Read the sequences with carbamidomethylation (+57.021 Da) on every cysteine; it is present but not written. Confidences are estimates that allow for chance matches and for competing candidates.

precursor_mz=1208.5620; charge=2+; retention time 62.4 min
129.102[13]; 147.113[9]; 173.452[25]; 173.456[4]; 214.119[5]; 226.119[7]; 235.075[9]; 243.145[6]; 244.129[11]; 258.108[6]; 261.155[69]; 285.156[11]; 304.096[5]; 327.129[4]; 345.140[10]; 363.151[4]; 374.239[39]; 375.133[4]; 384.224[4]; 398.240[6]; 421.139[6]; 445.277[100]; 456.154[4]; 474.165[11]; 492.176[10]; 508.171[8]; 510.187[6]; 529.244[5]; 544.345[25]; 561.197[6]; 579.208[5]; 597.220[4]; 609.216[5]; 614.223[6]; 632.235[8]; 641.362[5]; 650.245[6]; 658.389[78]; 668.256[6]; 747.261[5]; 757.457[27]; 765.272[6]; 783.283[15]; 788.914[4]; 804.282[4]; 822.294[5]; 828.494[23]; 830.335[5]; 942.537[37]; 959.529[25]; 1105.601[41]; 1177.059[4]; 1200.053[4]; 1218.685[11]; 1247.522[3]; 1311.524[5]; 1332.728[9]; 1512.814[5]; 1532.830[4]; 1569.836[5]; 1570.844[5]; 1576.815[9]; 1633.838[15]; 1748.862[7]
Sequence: SSTSM(ox)SADGPM(ox)NLYNAVNVAINK, 99%
Theoretical neutral mass: 2415.1046 Da; Precursor error: +2.0 ppm; Share of listed intensity explained: 82%; Protein's organism: Sulfurospirillum multivorans; Measured neutral mass: 2415.109 Da; Order taken from the database: S1-S4, P10-M11
Fragment ions:
147.113 y1 +K
261.155 y2 +N
374.239 y3 +I
445.277 y4 +A
544.345 y5 +V
658.389 y6 +N
757.457 y7 +V
828.494 y8 +A
942.537 y9 +N
1105.601 y10 +Y
1218.685 y11 +L
1332.728 y12 +N
1576.815 y14 +PM(ox)
788.914 y14^2+
1633.838 y15 +G
1748.862 y16 +D
363.151 b4
510.187 b5 +M(ox)
597.220 b6 +S
668.256 b7 +A
783.283 b8 +D
1311.524 b13
129.102 y1-18
243.145 y2-18
244.129 y2-17
641.362 y6-17
1512.814 y14-64
1569.836 y15-64
258.108 b3-18
345.140 b4-18
492.176 b5-18
579.208 b6-18
650.245 b7-18
765.272 b8-18
822.294 b9-18
1247.522 b13-64
1200.053 precursor-17^2+
214.119 int. VN
235.075 int. SM(ox)
285.156 int. NAV
384.224 int. AVNV
398.240 int. NVAI
421.139 int. M(ox)SAD
1570.844 y15-64 M+1

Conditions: Species listed for the study: Sulfurospirillum multivorans and Sulfurospirillum cavolei NBRC 109482. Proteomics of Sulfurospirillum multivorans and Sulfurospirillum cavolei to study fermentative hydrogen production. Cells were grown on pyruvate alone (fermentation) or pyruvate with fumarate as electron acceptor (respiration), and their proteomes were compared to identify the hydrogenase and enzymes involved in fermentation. Sample conditions: material: cells; extract: crude extract, short SDS gel cleanup. Proteins were cut into peptides with trypsin. Instrument: Orbitrap Fusion (fragmentation by HCD).